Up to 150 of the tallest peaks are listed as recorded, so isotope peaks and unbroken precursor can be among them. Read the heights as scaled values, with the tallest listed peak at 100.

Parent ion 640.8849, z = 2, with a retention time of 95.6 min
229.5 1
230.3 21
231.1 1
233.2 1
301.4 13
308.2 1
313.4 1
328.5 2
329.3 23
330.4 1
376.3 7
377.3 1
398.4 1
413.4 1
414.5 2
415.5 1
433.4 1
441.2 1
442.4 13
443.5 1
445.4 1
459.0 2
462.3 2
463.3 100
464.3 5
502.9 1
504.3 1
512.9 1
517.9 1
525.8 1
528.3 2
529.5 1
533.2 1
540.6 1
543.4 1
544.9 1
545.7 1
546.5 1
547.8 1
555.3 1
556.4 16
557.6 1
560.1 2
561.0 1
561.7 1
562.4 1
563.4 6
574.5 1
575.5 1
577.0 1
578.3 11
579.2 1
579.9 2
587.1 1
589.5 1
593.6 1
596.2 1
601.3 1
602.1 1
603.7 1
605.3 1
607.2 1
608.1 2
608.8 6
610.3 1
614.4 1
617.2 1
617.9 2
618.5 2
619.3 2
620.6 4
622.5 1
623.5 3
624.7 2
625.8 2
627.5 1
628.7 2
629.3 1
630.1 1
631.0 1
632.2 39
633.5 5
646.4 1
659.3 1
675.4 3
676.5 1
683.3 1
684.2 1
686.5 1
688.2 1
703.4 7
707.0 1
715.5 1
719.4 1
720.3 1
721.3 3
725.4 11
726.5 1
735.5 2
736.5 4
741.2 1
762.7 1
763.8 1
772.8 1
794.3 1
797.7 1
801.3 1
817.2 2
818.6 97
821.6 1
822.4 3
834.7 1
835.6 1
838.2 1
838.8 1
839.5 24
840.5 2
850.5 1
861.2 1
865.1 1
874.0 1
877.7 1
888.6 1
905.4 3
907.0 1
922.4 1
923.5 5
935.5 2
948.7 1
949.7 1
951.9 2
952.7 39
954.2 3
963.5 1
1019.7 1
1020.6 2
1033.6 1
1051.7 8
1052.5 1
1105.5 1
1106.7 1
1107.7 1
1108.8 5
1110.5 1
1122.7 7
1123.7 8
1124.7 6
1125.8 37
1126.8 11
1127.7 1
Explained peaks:
376.3,y1
463.3,y2
578.3,y3
725.4,y4
839.5,y5
952.7,y6
329.3,b1
442.4,b2
556.4,b3
703.4,b4
818.6,b5
905.4,b6
822.4,y5-NH3
301.4,a1
528.3,a3
675.4,a4
632.2,precursor-H2O 2+
377.3,y1 iso1
443.5,b2 iso1
464.3,y2 iso1
579.2,y3 iso1
726.5,y4 iso1
840.5,y5 iso1
Suggested sequence: [TMT6plex]-VLNFDSK[TMT6plex], almost certain
Chemical formula: C53[13C]8H99N11[15N]2O16; Calculated monoisotopic mass: 1279.7542 Da; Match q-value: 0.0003; From protein: Dynein heavy chain, cytoplasmic (PAPYR_1884, A0ABQ8UVI2); Location: 3412-3418; Protein's organism: Paratrimastix pyriformis; Stretches of unproven order: none

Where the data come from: Species of origin: Paratrimastix pyriformis. Conditions of this sample: material: cells; tmt channels: differential centrifugation subcellular fractions (LOPIT). Digestion protease: trypsin. Mass spectrometer Orbitrap Fusion, fragmentation CID. Expect fragment mass errors of up to 0.5 m/z.